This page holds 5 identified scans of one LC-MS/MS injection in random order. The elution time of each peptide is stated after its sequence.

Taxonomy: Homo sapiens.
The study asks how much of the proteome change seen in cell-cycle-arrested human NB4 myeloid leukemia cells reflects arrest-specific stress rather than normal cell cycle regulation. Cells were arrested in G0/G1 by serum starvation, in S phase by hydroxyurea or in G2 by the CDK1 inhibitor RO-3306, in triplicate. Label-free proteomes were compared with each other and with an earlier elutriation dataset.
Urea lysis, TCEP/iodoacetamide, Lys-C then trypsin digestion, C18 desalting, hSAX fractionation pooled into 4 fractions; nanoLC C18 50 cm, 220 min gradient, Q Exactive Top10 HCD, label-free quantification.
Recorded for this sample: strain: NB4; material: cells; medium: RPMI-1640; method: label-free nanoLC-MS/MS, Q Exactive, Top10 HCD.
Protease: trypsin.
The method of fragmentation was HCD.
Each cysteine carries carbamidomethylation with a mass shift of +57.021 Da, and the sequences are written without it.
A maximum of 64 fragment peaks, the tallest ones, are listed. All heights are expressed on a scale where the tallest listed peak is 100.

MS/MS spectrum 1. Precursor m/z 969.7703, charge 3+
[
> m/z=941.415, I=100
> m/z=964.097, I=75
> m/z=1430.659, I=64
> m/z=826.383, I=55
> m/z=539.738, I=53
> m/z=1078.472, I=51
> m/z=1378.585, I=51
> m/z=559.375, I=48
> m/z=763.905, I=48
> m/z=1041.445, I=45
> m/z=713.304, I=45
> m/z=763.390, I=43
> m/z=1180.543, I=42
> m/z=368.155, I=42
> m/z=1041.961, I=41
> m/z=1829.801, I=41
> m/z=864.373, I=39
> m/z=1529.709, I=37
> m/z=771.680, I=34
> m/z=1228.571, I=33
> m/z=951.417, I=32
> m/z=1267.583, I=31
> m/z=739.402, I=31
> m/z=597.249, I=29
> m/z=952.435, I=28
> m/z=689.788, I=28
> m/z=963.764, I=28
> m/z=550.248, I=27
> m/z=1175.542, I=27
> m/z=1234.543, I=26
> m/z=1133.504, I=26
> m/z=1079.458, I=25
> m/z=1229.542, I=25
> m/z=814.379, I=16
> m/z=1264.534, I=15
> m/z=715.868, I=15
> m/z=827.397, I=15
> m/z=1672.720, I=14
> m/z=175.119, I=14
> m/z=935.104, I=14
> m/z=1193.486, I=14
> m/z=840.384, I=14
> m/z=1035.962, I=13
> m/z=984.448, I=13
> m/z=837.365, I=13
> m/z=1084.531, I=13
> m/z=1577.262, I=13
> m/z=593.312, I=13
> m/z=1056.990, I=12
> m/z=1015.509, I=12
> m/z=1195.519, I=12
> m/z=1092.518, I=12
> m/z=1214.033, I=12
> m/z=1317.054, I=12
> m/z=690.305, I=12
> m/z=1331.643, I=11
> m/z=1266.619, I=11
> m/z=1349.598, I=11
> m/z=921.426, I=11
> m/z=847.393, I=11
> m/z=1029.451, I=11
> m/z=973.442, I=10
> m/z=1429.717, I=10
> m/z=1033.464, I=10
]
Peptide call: (-17.03)-QQQLDAERLDSYVNADHDLYCNTR
ID confidence: firm
Fragment matches:
[
> m/z=941.415, I=100 y7
> m/z=964.097, I=75 parent-NH3+++
> m/z=1430.659, I=64 b12
> m/z=826.383, I=55 y6
> m/z=539.738, I=53 y8++
> m/z=1078.472, I=51 y8
> m/z=1378.585, I=51 y11
> m/z=559.375, I=48 unknown
> m/z=763.905, I=48 unknown
> m/z=1041.445, I=45 b18++
> m/z=713.304, I=45 y5
> m/z=763.390, I=43 unknown
> m/z=1180.543, I=42 b10
> m/z=368.155, I=42 b3
> m/z=1041.961, I=41 unknown
> m/z=1829.801, I=41 b16
> m/z=864.373, I=39 y14++
> m/z=1529.709, I=37 b13
> m/z=771.680, I=34 unknown
> m/z=1228.571, I=33 unknown
> m/z=951.417, I=32 unknown
> m/z=1267.583, I=31 b11
> m/z=739.402, I=31 unknown
> m/z=597.249, I=29 y9++
> m/z=952.435, I=28 b8
> m/z=689.788, I=28 y11++
> m/z=963.764, I=28 parent-H2O+++
> m/z=550.248, I=27 y4
> m/z=1175.542, I=27 unknown
> m/z=1234.543, I=26 unknown
> m/z=1133.504, I=26 unknown
> m/z=1079.458, I=25 unknown
> m/z=1229.542, I=25 unknown
> m/z=814.379, I=16 unknown
> m/z=1264.534, I=15 y10
> m/z=715.868, I=15 unknown
> m/z=827.397, I=15 unknown
> m/z=1672.720, I=14 unknown
> m/z=175.119, I=14 y1
> m/z=935.104, I=14 unknown
> m/z=1193.486, I=14 y9
> m/z=840.384, I=14 unknown
> m/z=1035.962, I=13 unknown
> m/z=984.448, I=13 unknown
> m/z=837.365, I=13 unknown
> m/z=1084.531, I=13 unknown
> m/z=1577.262, I=13 unknown
> m/z=593.312, I=13 unknown
> m/z=1056.990, I=12 unknown
> m/z=1015.509, I=12 unknown
> m/z=1195.519, I=12 unknown
> m/z=1092.518, I=12 unknown
> m/z=1214.033, I=12 y20++
> m/z=1317.054, I=12 unknown
> m/z=690.305, I=12 unknown
> m/z=1331.643, I=11 unknown
> m/z=1266.619, I=11 unknown
> m/z=1349.598, I=11 unknown
> m/z=921.426, I=11 unknown
> m/z=847.393, I=11 unknown
> m/z=1029.451, I=11 unknown
> m/z=973.442, I=10 unknown
> m/z=1429.717, I=10 unknown
> m/z=1033.464, I=10 unknown
]
Retention time: 76.9 min

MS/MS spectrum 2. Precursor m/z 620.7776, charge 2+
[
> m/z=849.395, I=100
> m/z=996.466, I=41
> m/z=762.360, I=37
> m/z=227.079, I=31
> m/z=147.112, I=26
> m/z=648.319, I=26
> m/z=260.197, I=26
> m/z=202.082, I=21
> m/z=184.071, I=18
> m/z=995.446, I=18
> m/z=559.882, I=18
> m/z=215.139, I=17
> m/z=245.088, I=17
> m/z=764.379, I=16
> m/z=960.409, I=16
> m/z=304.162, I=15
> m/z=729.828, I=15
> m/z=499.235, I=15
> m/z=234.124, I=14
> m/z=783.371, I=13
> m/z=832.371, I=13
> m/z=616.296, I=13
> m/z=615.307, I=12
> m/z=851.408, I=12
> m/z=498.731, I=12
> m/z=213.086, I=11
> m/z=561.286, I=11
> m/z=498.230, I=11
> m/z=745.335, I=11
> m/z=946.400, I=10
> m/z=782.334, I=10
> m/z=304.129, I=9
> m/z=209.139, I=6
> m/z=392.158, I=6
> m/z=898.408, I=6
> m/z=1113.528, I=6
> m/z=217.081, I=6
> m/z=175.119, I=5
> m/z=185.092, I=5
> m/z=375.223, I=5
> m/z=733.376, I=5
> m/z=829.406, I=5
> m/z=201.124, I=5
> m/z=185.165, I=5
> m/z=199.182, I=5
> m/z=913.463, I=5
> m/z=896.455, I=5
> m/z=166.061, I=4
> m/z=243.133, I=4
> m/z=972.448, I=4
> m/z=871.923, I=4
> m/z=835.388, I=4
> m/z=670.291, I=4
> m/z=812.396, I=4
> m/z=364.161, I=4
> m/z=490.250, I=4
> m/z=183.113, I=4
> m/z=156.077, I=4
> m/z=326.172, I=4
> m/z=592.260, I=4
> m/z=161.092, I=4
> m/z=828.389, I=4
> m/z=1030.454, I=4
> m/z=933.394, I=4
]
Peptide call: (+43.01)-SNFSNSADDIK
ID confidence: firm
Fragment matches:
[
> m/z=849.395, I=100 y8
> m/z=996.466, I=41 y9
> m/z=762.360, I=37 y7
> m/z=227.079, I=31 b2-H2O
> m/z=147.112, I=26 y1
> m/z=648.319, I=26 y6
> m/z=260.197, I=26 y2
> m/z=202.082, I=21 internal-SN
> m/z=184.071, I=18 internal-SN-H2O
> m/z=995.446, I=18 unknown
> m/z=559.882, I=18 unknown
> m/z=215.139, I=17 unknown
> m/z=245.088, I=17 b2
> m/z=764.379, I=16 unknown
> m/z=960.409, I=16 unknown
> m/z=304.162, I=15 unknown
> m/z=729.828, I=15 unknown
> m/z=499.235, I=15 unknown
> m/z=234.124, I=14 unknown
> m/z=783.371, I=13 unknown
> m/z=832.371, I=13 y8-NH3
> m/z=616.296, I=13 unknown
> m/z=615.307, I=12 unknown
> m/z=851.408, I=12 unknown
> m/z=498.731, I=12 y9++
> m/z=213.086, I=11 unknown
> m/z=561.286, I=11 y5
> m/z=498.230, I=11 unknown
> m/z=745.335, I=11 y7-NH3
> m/z=946.400, I=10 unknown
> m/z=782.334, I=10 unknown
> m/z=304.129, I=9 unknown
> m/z=209.139, I=6 unknown
> m/z=392.158, I=6 b3
> m/z=898.408, I=6 unknown
> m/z=1113.528, I=6 unknown
> m/z=217.081, I=6 unknown
> m/z=175.119, I=5 unknown
> m/z=185.092, I=5 unknown
> m/z=375.223, I=5 y3
> m/z=733.376, I=5 unknown
> m/z=829.406, I=5 unknown
> m/z=201.124, I=5 unknown
> m/z=185.165, I=5 unknown
> m/z=199.182, I=5 unknown
> m/z=913.463, I=5 unknown
> m/z=896.455, I=5 unknown
> m/z=166.061, I=4 unknown
> m/z=243.133, I=4 unknown
> m/z=972.448, I=4 unknown
> m/z=871.923, I=4 unknown
> m/z=835.388, I=4 unknown
> m/z=670.291, I=4 unknown
> m/z=812.396, I=4 unknown
> m/z=364.161, I=4 a3
> m/z=490.250, I=4 y4
> m/z=183.113, I=4 unknown
> m/z=156.077, I=4 unknown
> m/z=326.172, I=4 unknown
> m/z=592.260, I=4 unknown
> m/z=161.092, I=4 unknown
> m/z=828.389, I=4 unknown
> m/z=1030.454, I=4 unknown
> m/z=933.394, I=4 unknown
]
Retention time: 55.5 min

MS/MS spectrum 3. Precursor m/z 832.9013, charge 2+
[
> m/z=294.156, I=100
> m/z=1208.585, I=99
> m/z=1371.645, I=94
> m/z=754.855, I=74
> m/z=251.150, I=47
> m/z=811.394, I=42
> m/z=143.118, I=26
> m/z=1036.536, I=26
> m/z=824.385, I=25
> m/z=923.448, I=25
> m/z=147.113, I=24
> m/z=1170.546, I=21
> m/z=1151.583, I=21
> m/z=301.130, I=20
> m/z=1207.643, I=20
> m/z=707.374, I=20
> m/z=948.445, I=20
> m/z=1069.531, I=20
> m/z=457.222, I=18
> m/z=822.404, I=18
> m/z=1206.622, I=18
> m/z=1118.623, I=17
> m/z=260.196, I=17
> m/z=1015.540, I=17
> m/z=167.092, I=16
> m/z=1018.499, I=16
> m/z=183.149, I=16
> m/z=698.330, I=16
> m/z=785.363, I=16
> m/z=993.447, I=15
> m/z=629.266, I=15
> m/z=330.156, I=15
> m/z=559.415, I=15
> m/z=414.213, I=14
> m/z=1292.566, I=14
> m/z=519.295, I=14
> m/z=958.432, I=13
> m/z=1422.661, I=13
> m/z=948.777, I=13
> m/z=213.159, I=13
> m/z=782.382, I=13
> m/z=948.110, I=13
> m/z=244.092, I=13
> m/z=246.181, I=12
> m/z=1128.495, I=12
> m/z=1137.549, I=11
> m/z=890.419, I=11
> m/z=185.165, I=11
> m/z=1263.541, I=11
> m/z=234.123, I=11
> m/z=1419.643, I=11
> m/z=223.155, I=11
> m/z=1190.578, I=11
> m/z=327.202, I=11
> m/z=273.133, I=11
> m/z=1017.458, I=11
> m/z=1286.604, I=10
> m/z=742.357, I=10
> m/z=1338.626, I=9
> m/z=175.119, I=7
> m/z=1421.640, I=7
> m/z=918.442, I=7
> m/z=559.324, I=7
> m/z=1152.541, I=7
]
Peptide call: (+43.01)-LHYGDLTDSTCLVK
ID confidence: firm
Fragment matches:
[
> m/z=294.156, I=100 b2
> m/z=1208.585, I=99 y11
> m/z=1371.645, I=94 y12
> m/z=754.855, I=74 y13++
> m/z=251.150, I=47 unknown
> m/z=811.394, I=42 unknown
> m/z=143.118, I=26 unknown
> m/z=1036.536, I=26 y9
> m/z=824.385, I=25 parent-NH3++
> m/z=923.448, I=25 y8
> m/z=147.113, I=24 y1
> m/z=1170.546, I=21 unknown
> m/z=1151.583, I=21 unknown
> m/z=301.130, I=20 internal-HY
> m/z=1207.643, I=20 unknown
> m/z=707.374, I=20 y6
> m/z=948.445, I=20 unknown
> m/z=1069.531, I=20 unknown
> m/z=457.222, I=18 b3
> m/z=822.404, I=18 y7
> m/z=1206.622, I=18 unknown
> m/z=1118.623, I=17 unknown
> m/z=260.196, I=17 unknown
> m/z=1015.540, I=17 unknown
> m/z=167.092, I=16 unknown
> m/z=1018.499, I=16 unknown
> m/z=183.149, I=16 unknown
> m/z=698.330, I=16 unknown
> m/z=785.363, I=16 unknown
> m/z=993.447, I=15 unknown
> m/z=629.266, I=15 b5
> m/z=330.156, I=15 unknown
> m/z=559.415, I=15 unknown
> m/z=414.213, I=14 unknown
> m/z=1292.566, I=14 unknown
> m/z=519.295, I=14 y4
> m/z=958.432, I=13 b8
> m/z=1422.661, I=13 unknown
> m/z=948.777, I=13 unknown
> m/z=213.159, I=13 internal-LV
> m/z=782.382, I=13 unknown
> m/z=948.110, I=13 unknown
> m/z=244.092, I=13 unknown
> m/z=246.181, I=12 y2
> m/z=1128.495, I=12 b10-H2O
> m/z=1137.549, I=11 unknown
> m/z=890.419, I=11 unknown
> m/z=185.165, I=11 internal-LV-CO
> m/z=1263.541, I=11 unknown
> m/z=234.123, I=11 unknown
> m/z=1419.643, I=11 unknown
> m/z=223.155, I=11 unknown
> m/z=1190.578, I=11 y11-H2O
> m/z=327.202, I=11 unknown
> m/z=273.133, I=11 internal-HY-CO
> m/z=1017.458, I=11 unknown
> m/z=1286.604, I=10 unknown
> m/z=742.357, I=10 b6
> m/z=1338.626, I=9 unknown
> m/z=175.119, I=7 unknown
> m/z=1421.640, I=7 unknown
> m/z=918.442, I=7 unknown
> m/z=559.324, I=7 unknown
> m/z=1152.541, I=7 unknown
]
Retention time: 76.7 min

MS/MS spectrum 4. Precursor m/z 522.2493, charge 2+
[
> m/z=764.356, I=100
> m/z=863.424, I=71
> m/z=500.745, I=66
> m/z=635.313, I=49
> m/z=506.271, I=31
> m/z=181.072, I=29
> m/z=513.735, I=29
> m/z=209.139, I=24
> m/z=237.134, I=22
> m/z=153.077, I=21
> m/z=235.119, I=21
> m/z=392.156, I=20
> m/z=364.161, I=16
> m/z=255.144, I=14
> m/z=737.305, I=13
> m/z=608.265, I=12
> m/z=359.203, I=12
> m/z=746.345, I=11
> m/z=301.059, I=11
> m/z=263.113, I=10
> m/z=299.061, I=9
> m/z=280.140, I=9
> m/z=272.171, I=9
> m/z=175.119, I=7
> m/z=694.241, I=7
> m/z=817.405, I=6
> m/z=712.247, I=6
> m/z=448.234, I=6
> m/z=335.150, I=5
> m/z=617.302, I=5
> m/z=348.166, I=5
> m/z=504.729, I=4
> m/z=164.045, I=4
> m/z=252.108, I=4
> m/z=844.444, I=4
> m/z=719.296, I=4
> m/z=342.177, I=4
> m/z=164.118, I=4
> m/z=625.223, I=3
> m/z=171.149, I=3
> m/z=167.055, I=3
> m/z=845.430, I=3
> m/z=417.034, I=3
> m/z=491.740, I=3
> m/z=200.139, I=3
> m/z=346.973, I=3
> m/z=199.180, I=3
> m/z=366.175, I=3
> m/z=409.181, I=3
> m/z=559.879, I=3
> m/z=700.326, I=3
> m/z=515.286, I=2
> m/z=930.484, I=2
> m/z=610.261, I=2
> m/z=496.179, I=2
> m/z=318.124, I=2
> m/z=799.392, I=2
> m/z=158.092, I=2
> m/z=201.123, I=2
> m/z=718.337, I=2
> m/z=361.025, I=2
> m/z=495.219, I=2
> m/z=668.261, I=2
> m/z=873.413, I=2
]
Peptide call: (+43.01)-HVEEFSPR
ID confidence: firm
Fragment matches:
[
> m/z=764.356, I=100 y6
> m/z=863.424, I=71 y7
> m/z=500.745, I=66 unknown
> m/z=635.313, I=49 y5
> m/z=506.271, I=31 y4
> m/z=181.072, I=29 b1
> m/z=513.735, I=29 parent-NH3++
> m/z=209.139, I=24 unknown
> m/z=237.134, I=22 unknown
> m/z=153.077, I=21 a1
> m/z=235.119, I=21 unknown
> m/z=392.156, I=20 unknown
> m/z=364.161, I=16 unknown
> m/z=255.144, I=14 y2-NH3
> m/z=737.305, I=13 unknown
> m/z=608.265, I=12 unknown
> m/z=359.203, I=12 y3
> m/z=746.345, I=11 y6-H2O
> m/z=301.059, I=11 unknown
> m/z=263.113, I=10 unknown
> m/z=299.061, I=9 unknown
> m/z=280.140, I=9 b2
> m/z=272.171, I=9 y2
> m/z=175.119, I=7 y1
> m/z=694.241, I=7 unknown
> m/z=817.405, I=6 unknown
> m/z=712.247, I=6 unknown
> m/z=448.234, I=6 unknown
> m/z=335.150, I=5 unknown
> m/z=617.302, I=5 y5-H2O
> m/z=348.166, I=5 unknown
> m/z=504.729, I=4 unknown
> m/z=164.045, I=4 unknown
> m/z=252.108, I=4 unknown
> m/z=844.444, I=4 unknown
> m/z=719.296, I=4 unknown
> m/z=342.177, I=4 y3-NH3
> m/z=164.118, I=4 unknown
> m/z=625.223, I=3 unknown
> m/z=171.149, I=3 unknown
> m/z=167.055, I=3 unknown
> m/z=845.430, I=3 unknown
> m/z=417.034, I=3 unknown
> m/z=491.740, I=3 unknown
> m/z=200.139, I=3 unknown
> m/z=346.973, I=3 unknown
> m/z=199.180, I=3 unknown
> m/z=366.175, I=3 unknown
> m/z=409.181, I=3 b3
> m/z=559.879, I=3 unknown
> m/z=700.326, I=3 unknown
> m/z=515.286, I=2 unknown
> m/z=930.484, I=2 unknown
> m/z=610.261, I=2 unknown
> m/z=496.179, I=2 unknown
> m/z=318.124, I=2 unknown
> m/z=799.392, I=2 unknown
> m/z=158.092, I=2 y1-NH3
> m/z=201.123, I=2 unknown
> m/z=718.337, I=2 unknown
> m/z=361.025, I=2 unknown
> m/z=495.219, I=2 unknown
> m/z=668.261, I=2 unknown
> m/z=873.413, I=2 unknown
]
Retention time: 46.4 min

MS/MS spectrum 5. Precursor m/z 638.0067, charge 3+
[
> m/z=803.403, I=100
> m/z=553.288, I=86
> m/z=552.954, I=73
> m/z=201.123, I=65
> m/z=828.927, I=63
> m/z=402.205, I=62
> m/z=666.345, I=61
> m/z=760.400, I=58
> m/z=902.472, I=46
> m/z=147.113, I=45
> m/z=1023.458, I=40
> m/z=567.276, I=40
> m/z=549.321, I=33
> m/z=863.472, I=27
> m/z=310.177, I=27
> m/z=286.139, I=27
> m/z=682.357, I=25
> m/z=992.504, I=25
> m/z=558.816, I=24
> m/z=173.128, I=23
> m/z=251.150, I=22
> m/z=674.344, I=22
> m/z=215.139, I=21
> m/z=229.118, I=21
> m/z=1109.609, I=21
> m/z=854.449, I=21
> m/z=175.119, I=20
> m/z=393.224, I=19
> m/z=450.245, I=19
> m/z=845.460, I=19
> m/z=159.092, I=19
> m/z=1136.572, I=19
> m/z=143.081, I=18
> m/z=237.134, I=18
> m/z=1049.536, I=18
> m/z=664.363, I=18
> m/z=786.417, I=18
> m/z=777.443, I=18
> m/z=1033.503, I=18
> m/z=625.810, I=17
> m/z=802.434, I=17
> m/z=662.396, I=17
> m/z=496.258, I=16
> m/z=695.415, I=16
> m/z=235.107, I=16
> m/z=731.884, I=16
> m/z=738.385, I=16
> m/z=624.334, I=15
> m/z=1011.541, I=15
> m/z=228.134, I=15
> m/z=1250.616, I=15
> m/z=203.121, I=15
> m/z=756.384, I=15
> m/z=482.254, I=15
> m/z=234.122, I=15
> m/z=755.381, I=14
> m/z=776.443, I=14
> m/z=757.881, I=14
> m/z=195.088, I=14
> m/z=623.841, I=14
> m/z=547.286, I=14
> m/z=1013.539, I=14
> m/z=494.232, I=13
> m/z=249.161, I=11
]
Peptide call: (+43.01)-VIHGVINSFVHVEQYK
ID confidence: firm
Fragment matches:
[
> m/z=803.403, I=100 y6
> m/z=553.288, I=86 y14+++ isotope
> m/z=552.954, I=73 y14+++
> m/z=201.123, I=65 internal-VE-CO
> m/z=828.927, I=63 y14++
> m/z=402.205, I=62 y6++
> m/z=666.345, I=61 y5
> m/z=760.400, I=58 y13++
> m/z=902.472, I=46 y7
> m/z=147.113, I=45 y1
> m/z=1023.458, I=40 unknown
> m/z=567.276, I=40 y4
> m/z=549.321, I=33 unknown
> m/z=863.472, I=27 b8
> m/z=310.177, I=27 y2
> m/z=286.139, I=27 unknown
> m/z=682.357, I=25 y11++
> m/z=992.504, I=25 unknown
> m/z=558.816, I=24 unknown
> m/z=173.128, I=23 unknown
> m/z=251.150, I=22 internal-IH
> m/z=674.344, I=22 unknown
> m/z=215.139, I=21 unknown
> m/z=229.118, I=21 internal-VE
> m/z=1109.609, I=21 b10
> m/z=854.449, I=21 unknown
> m/z=175.119, I=20 unknown
> m/z=393.224, I=19 b3
> m/z=450.245, I=19 b4
> m/z=845.460, I=19 b8-H2O
> m/z=159.092, I=19 unknown
> m/z=1136.572, I=19 y9
> m/z=143.081, I=18 b1
> m/z=237.134, I=18 internal-VH
> m/z=1049.536, I=18 y8
> m/z=664.363, I=18 b12-H2O++
> m/z=786.417, I=18 unknown
> m/z=777.443, I=18 unknown
> m/z=1033.503, I=18 unknown
> m/z=625.810, I=17 y10++
> m/z=802.434, I=17 unknown
> m/z=662.396, I=17 b6
> m/z=496.258, I=16 unknown
> m/z=695.415, I=16 unknown
> m/z=235.107, I=16 internal-SF
> m/z=731.884, I=16 y12++
> m/z=738.385, I=16 unknown
> m/z=624.334, I=15 unknown
> m/z=1011.541, I=15 unknown
> m/z=228.134, I=15 internal-IN
> m/z=1250.616, I=15 y10
> m/z=203.121, I=15 unknown
> m/z=756.384, I=15 unknown
> m/z=482.254, I=15 unknown
> m/z=234.122, I=15 unknown
> m/z=755.381, I=14 unknown
> m/z=776.443, I=14 b7
> m/z=757.881, I=14 unknown
> m/z=195.088, I=14 internal-HG
> m/z=623.841, I=14 b11++
> m/z=547.286, I=14 unknown
> m/z=1013.539, I=14 unknown
> m/z=494.232, I=13 internal-HVEQ
> m/z=249.161, I=11 unknown
]
Retention time: 93.2 min